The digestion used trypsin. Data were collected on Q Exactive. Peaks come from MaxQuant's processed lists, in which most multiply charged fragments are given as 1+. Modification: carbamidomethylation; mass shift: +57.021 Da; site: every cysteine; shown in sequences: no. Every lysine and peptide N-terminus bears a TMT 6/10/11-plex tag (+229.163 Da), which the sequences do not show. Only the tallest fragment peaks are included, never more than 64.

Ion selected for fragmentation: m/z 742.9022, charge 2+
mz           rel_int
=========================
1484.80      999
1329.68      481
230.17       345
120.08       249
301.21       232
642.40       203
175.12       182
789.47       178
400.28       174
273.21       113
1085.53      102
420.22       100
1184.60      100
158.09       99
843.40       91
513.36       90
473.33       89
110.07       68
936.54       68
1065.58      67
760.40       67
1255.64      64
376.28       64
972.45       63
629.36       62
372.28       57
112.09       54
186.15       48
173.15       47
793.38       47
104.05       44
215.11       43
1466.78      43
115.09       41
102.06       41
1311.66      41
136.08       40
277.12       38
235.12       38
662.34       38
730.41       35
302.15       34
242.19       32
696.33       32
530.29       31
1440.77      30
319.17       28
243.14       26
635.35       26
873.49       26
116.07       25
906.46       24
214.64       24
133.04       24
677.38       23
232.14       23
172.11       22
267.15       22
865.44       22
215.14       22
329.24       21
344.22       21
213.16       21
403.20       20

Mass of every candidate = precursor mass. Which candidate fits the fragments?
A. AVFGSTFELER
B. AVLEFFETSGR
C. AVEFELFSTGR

B; AVLEFFETSGR. Matches (b and y ions) = 5 for A, 16 for B and 8 for C.

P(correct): 99%
Peak annotations: {"y1": 175.12, "y2": 232.14, "y3": 319.17, "y4": 420.22, "y6": 696.33, "y7": 843.40, "y8": 972.45, "y9": 1085.53, "y10": 1184.60, "b1": 301.21, "b2": 400.28, "b3": 513.36, "b4": 642.40, "b5": 789.47, "b6": 936.54, "b7": 1065.58, "y1-NH3": 158.09, "y2-NH3": 215.11, "y3-NH3": 302.15, "y4-NH3": 403.20, "a1": 273.21, "a2": 372.28, "parent": 1484.80, "int VL": 213.16, "int LE-CO": 215.14, "int LE": 243.14, "int EF": 277.12, "E immonium": 102.06, "R-NH3 immonium": 112.09, "F immonium": 120.08, "tag ion": 230.17}